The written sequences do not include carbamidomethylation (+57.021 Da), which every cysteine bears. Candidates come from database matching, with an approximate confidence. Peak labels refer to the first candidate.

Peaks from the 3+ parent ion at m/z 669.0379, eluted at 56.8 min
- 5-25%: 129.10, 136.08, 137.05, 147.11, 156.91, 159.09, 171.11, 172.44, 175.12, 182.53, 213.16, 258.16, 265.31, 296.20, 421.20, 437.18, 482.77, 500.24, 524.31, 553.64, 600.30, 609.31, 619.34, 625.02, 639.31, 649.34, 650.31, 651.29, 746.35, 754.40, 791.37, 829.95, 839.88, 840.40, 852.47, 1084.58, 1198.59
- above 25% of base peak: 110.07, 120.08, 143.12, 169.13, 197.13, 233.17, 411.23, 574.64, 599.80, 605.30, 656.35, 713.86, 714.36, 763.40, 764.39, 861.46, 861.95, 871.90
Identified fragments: 175.12 [y(1)+ +R], 1084.58 [y(9)+], 1198.59 [y(11)+ +GG], 599.80 [y(11)++], 656.35 [y(12)++ +I], 713.86 [y(13)++ +D], 763.40 [y(14)++ +V], 861.46 [y(16)++ +PV], 574.64 [y(16)+++], 171.11 [b(2)+ +LG], 754.40 [y(14)-H2O++], 143.12 [a(2)+], 296.20 [internal PVV], 411.23 [internal PVVD], 524.31 [internal PVVDI], 110.07 [imm(H)], 714.36 [y(13)++ isotope]
Peptide call: LGIPVVDIGGPQLSM[Oxidation]HSIR [firm]
Precursor mass error: +4.6 ppm; Explained intensity: 41%; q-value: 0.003; Precursor neutral mass: 2004.092 Da; Stretches of unproven order: L1-G2, P4-V5, P11-I18

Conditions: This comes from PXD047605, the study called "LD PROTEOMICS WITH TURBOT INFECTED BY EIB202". This sample is of Scophthalmus maximus origin. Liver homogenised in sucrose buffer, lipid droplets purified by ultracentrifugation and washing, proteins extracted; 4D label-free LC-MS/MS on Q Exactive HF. Conditions of this sample: material: liver lipid droplets; time: 48 hours post-injection; treatment: PBS injection (control). For digestion, trypsin was used. Run on Q Exactive HF, fragmented with HCD.